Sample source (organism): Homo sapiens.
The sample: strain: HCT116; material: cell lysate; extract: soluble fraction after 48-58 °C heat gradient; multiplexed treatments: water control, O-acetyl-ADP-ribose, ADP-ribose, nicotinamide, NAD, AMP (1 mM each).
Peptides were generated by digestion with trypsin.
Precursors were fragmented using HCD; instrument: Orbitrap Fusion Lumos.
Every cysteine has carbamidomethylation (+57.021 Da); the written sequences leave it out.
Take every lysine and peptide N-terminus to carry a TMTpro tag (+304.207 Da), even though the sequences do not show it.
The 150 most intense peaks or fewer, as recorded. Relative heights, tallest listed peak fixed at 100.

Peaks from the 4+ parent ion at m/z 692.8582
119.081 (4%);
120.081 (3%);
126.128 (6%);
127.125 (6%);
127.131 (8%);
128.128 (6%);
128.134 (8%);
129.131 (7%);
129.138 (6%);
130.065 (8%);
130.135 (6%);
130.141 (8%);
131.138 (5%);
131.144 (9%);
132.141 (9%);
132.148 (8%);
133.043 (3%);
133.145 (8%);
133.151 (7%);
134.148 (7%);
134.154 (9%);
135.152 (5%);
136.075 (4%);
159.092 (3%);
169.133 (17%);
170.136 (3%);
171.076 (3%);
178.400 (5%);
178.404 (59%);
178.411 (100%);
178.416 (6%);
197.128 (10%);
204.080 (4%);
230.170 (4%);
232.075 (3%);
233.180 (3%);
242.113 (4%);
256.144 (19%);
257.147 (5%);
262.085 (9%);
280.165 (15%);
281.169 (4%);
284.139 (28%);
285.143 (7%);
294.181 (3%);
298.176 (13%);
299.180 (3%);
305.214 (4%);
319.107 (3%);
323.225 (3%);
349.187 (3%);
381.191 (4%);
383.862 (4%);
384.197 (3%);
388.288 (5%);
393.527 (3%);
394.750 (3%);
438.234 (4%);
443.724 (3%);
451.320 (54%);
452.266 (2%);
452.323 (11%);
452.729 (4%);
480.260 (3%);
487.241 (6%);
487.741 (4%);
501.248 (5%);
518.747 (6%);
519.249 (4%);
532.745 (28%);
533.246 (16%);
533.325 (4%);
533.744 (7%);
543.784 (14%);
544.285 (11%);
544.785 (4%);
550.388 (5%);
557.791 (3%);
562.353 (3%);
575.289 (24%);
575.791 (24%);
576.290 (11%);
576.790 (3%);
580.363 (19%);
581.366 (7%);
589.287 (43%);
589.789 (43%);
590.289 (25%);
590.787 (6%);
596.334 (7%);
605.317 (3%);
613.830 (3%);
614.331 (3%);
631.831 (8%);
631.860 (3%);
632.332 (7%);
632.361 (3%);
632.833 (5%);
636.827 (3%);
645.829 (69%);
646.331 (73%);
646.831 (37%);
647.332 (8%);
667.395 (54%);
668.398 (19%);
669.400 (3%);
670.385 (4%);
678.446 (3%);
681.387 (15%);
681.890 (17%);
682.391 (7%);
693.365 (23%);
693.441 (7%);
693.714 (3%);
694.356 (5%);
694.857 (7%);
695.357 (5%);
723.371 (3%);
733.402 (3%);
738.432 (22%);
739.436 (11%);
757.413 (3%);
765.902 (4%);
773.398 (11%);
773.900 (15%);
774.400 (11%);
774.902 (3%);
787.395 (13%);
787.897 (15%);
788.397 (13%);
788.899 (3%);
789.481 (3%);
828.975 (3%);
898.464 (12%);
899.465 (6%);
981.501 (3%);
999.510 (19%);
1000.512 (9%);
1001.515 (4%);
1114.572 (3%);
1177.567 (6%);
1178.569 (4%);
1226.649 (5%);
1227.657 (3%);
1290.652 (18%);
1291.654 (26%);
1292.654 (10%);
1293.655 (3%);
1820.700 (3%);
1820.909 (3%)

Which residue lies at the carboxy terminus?
The residue is lysine (K).

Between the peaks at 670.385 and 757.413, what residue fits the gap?
Subtraction gives 87.028, which matches the residue mass of serine (S) (87.032).

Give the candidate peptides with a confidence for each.
LDHSM[Oxidation]CIIPWPVTCASEK
P(correct): 0.99

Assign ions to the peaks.
tag reporter 126.13, tag reporter 127.13, tag reporter 127.13, tag reporter 128.13, tag reporter 128.13, tag reporter 129.13, tag reporter 129.14, tag reporter 130.14, tag reporter 130.14, tag reporter 131.14, tag reporter 131.14, tag reporter 132.14, tag reporter 132.15, imm(C(cam)) 133.04, tag reporter 133.15, tag reporter 133.15, tag reporter 134.15, tag reporter 134.15, tag reporter 135.15, imm(W) 159.09, int PVT-H2O 280.17, int PVT-H2O+i 281.17, int PVT 298.18, int PVT+i 299.18, tag ion 305.21, int CAS 319.11, int PWP 381.19, b5-H2O²⁺ 443.72, y1 451.32, y1+i 452.32, b5²⁺ 452.73, int PWPV 480.26, b6²⁺ 532.75, b6²⁺+i 533.25, b2 533.33, b6²⁺+2i 533.74, y2-H2O 562.35, y2 580.36, y2+i 581.37, b7²⁺ 589.29, b7²⁺+i 589.79, b7²⁺+2i 590.29, b7²⁺+3i 590.79, b8-H2O²⁺ 636.83, b8²⁺ 645.83, b8²⁺+i 646.33, b8²⁺+2i 646.83, b8²⁺+3i 647.33, y3 667.40, y3+i 668.40, y3+2i 669.40, b3 670.39, y4 738.43, y4+i 739.44, b4 757.41, b10²⁺ 787.40, b10²⁺+i 787.90, b10²⁺+2i 788.40, b10²⁺+3i 788.90, y5 898.46, y5+i 899.47, y6-H2O 981.50, y6 999.51, y6+i 1000.51, y6+2i 1001.52, b7 1177.57, b7+i 1178.57, b8-CH4SO 1226.65, b8-CH4SO+i 1227.66, b8 1290.65, b8+i 1291.65, b8+2i 1292.65, b8+3i 1293.66

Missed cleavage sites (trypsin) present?
No missed cleavages.

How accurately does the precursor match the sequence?
Error in ppm: +1.6 (calculated m/z 692.8571).

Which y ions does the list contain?
y1, y2, y3, y4, y5 and y6.